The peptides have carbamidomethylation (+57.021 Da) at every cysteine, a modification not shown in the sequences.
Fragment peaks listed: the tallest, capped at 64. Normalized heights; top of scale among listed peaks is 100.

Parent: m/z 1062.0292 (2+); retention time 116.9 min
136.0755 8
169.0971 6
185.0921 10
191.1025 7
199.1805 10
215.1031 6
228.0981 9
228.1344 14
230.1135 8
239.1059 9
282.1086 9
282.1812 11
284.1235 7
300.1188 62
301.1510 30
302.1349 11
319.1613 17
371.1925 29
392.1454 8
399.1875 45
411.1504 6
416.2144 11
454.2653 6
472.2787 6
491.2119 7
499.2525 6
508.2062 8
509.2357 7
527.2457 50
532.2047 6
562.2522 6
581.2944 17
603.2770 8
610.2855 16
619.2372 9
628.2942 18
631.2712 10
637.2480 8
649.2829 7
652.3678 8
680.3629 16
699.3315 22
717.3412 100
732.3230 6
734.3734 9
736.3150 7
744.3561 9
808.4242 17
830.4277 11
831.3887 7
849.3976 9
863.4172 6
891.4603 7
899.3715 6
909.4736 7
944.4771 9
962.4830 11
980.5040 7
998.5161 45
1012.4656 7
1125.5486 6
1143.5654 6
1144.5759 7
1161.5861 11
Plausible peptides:
#1 LLSSAFDEVYPALPSDVQTA (fairly high, 90%)
Mods: none | Elemental formula: C96H147N21O33 | Precursor error: -1.5 ppm | Bonds covered: 9 of 19 | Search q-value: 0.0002 | Protein: Importin-5 (IPO5, O00410) | Location: 69-88 | Taxon: Homo sapiens
Peaks accounted for: [(191.1025, "y2 +TA"), (319.1613, "y3 +Q"), (717.3412, "y7"), (830.4277, "y8 +L"), (998.5161, "y10 +PA"), (1161.5861, "y11 +Y"), (472.2787, "b5"), (734.3734, "b7 +FD"), (863.4172, "b8 +E"), (962.4830, "b9 +V"), (1125.5486, "b10 +Y"), (301.1510, "y3-H2O"), (302.1349, "y3-NH3"), (699.3315, "y7-H2O"), (980.5040, "y10-H2O"), (1143.5654, "y11-H2O"), (454.2653, "b5-H2O"), (944.4771, "b9-H2O"), (199.1805, "a2"), (282.1086, "internal PSD-H2O"), (282.1812, "internal PAL"), (300.1188, "internal PSD"), (392.1454, "internal FDE"), (399.1875, "internal PSDV"), (491.2119, "internal FDEV"), (527.2457, "internal PSDVQ"), (581.2944, "internal PALPSD"), (628.2942, "internal PSDVQT"), (136.0755, "Imm-Y"), (1144.5759, "y11-H2O M+1")]

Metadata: The sample originates from Homo sapiens. Study of adaptive kinome responses to the farnesyltransferase inhibitor tipifarnib in an HRAS Q61K mutant fusion-negative rhabdomyosarcoma cell line. Cells were exposed to 100 nM tipifarnib for 24 or 48 hours, and active kinases were captured by multiplexed kinase inhibitor beads for LC-MS profiling. Recorded for this sample: strain: SMS-CTR; material: rhabdomyosarcoma cell line; genotype: HRAS Q61K mutant; extract: multiplexed kinase inhibitor bead enrichment. Peptides were generated by digestion with trypsin. The mass spectrometer used was Q Exactive HF, with HCD as the fragmentation method.